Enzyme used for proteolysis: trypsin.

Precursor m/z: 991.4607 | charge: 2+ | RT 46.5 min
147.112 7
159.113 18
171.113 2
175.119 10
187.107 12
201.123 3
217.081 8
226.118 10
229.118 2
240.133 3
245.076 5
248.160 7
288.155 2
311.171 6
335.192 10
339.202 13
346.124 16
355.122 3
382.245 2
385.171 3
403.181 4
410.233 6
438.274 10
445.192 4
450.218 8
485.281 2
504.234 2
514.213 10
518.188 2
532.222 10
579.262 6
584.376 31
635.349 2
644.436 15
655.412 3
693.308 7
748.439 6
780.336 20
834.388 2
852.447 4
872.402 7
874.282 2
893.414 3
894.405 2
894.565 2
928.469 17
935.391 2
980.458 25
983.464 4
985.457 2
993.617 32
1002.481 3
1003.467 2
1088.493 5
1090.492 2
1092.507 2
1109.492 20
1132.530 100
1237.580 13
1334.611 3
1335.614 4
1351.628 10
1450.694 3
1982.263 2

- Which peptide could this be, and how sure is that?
  1. SVTDEVNKESISNEDSTK (99%)

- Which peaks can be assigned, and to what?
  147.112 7 y1
159.113 18 a2
171.113 2 ?
175.119 10 ?
187.107 12 b2
201.123 3 ?
217.081 8 ?
226.118 10 ?
229.118 2 ?
240.133 3 ?
245.076 5 ?
248.160 7 y2
288.155 2 b3
311.171 6 ?
335.192 10 y3
339.202 13 ?
346.124 16 int(TDE)
355.122 3 ?
382.245 2 ?
385.171 3 b4-H2O
403.181 4 b4
410.233 6 ?
438.274 10 ?
445.192 4 int(VTDE)
450.218 8 y4
485.281 2 ?
504.234 2 ?
514.213 10 b5-H2O
518.188 2 ?
532.222 10 b5
579.262 6 y5
584.376 31 ?
635.349 2 ?
644.436 15 ?
655.412 3 ?
693.308 7 y6
748.439 6 ?
780.336 20 y7
834.388 2 ?
852.447 4 ?
872.402 7 ?
874.282 2 ?
893.414 3 y8
894.405 2 ?
894.565 2 ?
928.469 17 ?
935.391 2 ?
980.458 25 y9
983.464 4 ?
985.457 2 b9-NH3
993.617 32 ?
1002.481 3 b9
1003.467 2 ?
1088.493 5 ?
1090.492 2 ?
1092.507 2 ?
1109.492 20 y10
1132.530 100 ?
1237.580 13 y11
1334.611 3 y12-NH3
1335.614 4 y12-NH3 iso1
1351.628 10 y12
1450.694 3 y13
1982.263 2 ?

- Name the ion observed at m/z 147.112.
  m/z 147.112 = y1; the last residue (K), charge 1+.

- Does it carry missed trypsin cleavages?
  Uncut after K8; total 1.

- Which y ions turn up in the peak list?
  y1, y2, y3, y4, y5, y6, y7, y8, y9, y10, y11, y12 and y13.